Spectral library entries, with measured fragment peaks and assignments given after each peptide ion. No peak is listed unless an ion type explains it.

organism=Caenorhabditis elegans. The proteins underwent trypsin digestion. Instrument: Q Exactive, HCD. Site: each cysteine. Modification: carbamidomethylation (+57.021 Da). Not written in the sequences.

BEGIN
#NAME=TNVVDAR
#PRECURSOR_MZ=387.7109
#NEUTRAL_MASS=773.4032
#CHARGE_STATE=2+
m/e | Relative intensity | ion
72.082 | 183 | Imm-V
74.061 | 552 | a1+
87.056 | 50 | Imm-N
88.040 | 33 | Imm-D
158.094 | 20 | y1-NH3+
175.119 | 112 | y1+
186.124 | 102 | int. NV-CO
188.104 | 89 | a2+
198.089 | 52 | b2-H2O+
199.072 | 106 | b2-NH3+
214.119 | 27 | int. NV
216.099 | 1000 | b2+
229.129 | 34 | y2-NH3+
246.157 | 971 | y2+
298.141 | 68 | b3-NH3+
315.168 | 136 | b3+
344.157 | 53 | y3-NH3+
361.184 | 664 | y3+
378.709 | 35 | parent-H2O++
460.252 | 544 | y4+
559.322 | 601 | y5+
656.340 | 59 | y6-NH3+
673.364 | 84 | y6+
END
Confidence: secure, 99%

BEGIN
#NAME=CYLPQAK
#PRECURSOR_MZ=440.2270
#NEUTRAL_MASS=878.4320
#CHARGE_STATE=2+
m/e | Relative intensity | ion
70.066 | 135 | Imm-P
86.098 | 539 | Imm-L/I
129.103 | 220 | y1-H2O+
130.087 | 106 | y1-NH3+
133.043 | 345 | a1+
136.076 | 128 | Imm-Y
147.113 | 133 | y1+
218.151 | 152 | y2+
226.121 | 103 | int. PQ
296.107 | 1000 | a2+
297.156 | 160 | int. PQA
324.102 | 302 | b2+
431.221 | 162 | parent-H2O++
437.184 | 121 | b3+
443.263 | 994 | y4+
556.346 | 428 | y5+
END
Confidence: probable, 85%

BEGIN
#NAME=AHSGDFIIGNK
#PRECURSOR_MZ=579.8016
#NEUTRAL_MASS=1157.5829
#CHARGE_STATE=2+
m/e | Relative intensity | ion
86.097 | 172 | Imm-L/I
110.072 | 127 | Imm-H
129.103 | 246 | y1-H2O+
147.113 | 119 | y1+
181.109 | 188 | a2+
209.104 | 1000 | b2+
261.158 | 138 | y2+
278.124 | 94 | b3-H2O+
296.136 | 118 | b3+
318.178 | 191 | y3+
414.237 | 63 | y4-NH3+
431.262 | 223 | y4+
535.275 | 117 | y10-H2O++
544.281 | 258 | y10++
570.793 | 402 | parent-H2O++
691.421 | 76 | y6+
728.337 | 96 | b7+
841.419 | 73 | b8+
863.459 | 179 | y8+
932.484 | 65 | y9-H2O+
950.499 | 505 | y9+
END
Confidence: secure, 99%